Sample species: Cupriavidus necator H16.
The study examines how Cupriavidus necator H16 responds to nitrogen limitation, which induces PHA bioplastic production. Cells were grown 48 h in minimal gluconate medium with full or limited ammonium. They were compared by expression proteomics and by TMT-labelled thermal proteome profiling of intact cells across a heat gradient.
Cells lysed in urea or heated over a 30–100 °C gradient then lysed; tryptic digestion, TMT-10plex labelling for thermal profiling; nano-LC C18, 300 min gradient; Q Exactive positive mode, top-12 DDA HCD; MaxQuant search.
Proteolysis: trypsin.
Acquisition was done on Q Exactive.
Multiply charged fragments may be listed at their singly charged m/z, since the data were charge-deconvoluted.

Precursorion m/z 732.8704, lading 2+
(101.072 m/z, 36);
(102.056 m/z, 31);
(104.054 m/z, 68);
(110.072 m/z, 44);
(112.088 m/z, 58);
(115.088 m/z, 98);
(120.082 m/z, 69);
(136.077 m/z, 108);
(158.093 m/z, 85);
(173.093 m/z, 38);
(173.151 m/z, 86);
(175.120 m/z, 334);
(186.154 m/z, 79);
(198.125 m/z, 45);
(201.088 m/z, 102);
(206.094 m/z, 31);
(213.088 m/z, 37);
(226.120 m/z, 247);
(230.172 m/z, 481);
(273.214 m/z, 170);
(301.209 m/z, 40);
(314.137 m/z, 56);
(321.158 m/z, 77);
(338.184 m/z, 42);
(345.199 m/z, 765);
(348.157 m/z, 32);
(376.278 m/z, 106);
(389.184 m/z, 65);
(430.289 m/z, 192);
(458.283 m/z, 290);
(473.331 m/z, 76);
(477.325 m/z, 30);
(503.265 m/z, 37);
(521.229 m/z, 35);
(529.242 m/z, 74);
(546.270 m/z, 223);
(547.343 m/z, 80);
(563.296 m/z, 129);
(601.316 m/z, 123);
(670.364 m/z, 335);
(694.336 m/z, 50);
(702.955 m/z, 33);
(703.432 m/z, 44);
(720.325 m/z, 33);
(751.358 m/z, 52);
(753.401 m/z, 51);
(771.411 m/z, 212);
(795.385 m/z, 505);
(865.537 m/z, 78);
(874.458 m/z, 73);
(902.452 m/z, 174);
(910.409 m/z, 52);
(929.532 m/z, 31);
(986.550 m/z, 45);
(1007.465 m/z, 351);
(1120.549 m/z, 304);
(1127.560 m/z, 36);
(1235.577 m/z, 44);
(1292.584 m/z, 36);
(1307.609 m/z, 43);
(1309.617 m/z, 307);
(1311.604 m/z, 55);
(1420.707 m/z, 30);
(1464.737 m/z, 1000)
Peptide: (+229.16)-DLPDTMPQYR [very strong]
Elemental formula: C61[13C]4H102N15[15N]O20S; Theoretical neutral mass: 1463.7282 Da; Mass error: -1.3 ppm; Intensity explained: 75%; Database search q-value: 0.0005; Taxon: Cupriavidus necator; Order taken from the database: P7-Q8
Assigned peaks:
(101.072 m/z, 36) Q immonium;
(102.056 m/z, 31) ?;
(104.054 m/z, 68) M immonium;
(110.072 m/z, 44) ?;
(112.088 m/z, 58) R-NH3 immonium;
(115.088 m/z, 98) ?;
(120.082 m/z, 69) ?;
(136.077 m/z, 108) Y immonium;
(158.093 m/z, 85) y1-NH3;
(173.093 m/z, 38) ?;
(173.151 m/z, 86) ?;
(175.120 m/z, 334) y1;
(186.154 m/z, 79) ?;
(198.125 m/z, 45) int. PQ-CO;
(201.088 m/z, 102) ?;
(206.094 m/z, 31) ?;
(213.088 m/z, 37) int. PD;
(226.120 m/z, 247) int. PQ;
(230.172 m/z, 481) cleaved tag;
(273.214 m/z, 170) ?;
(301.209 m/z, 40) ?;
(314.137 m/z, 56) int. PDT;
(321.158 m/z, 77) y2-NH3;
(338.184 m/z, 42) y2;
(345.199 m/z, 765) b1;
(348.157 m/z, 32) ?;
(376.278 m/z, 106) ?;
(389.184 m/z, 65) int. PQY;
(430.289 m/z, 192) a2;
(458.283 m/z, 290) b2;
(473.331 m/z, 76) ?;
(477.325 m/z, 30) ?;
(503.265 m/z, 37) ?;
(521.229 m/z, 35) ?;
(529.242 m/z, 74) ?;
(546.270 m/z, 223) y4-NH3;
(547.343 m/z, 80) ?;
(563.296 m/z, 129) y4;
(601.316 m/z, 123) ?;
(670.364 m/z, 335) b4;
(694.336 m/z, 50) y5;
(702.955 m/z, 33) ?;
(703.432 m/z, 44) ?;
(720.325 m/z, 33) ?;
(751.358 m/z, 52) ?;
(753.401 m/z, 51) b5-H2O;
(771.411 m/z, 212) b5;
(795.385 m/z, 505) y6;
(865.537 m/z, 78) ?;
(874.458 m/z, 73) a6;
(902.452 m/z, 174) b6;
(910.409 m/z, 52) y7;
(929.532 m/z, 31) ?;
(986.550 m/z, 45) ?;
(1007.465 m/z, 351) y8;
(1120.549 m/z, 304) y9;
(1127.560 m/z, 36) b8;
(1235.577 m/z, 44) ?;
(1292.584 m/z, 36) ?;
(1307.609 m/z, 43) ?;
(1309.617 m/z, 307) ?;
(1311.604 m/z, 55) ?;
(1420.707 m/z, 30) ?;
(1464.737 m/z, 1000) p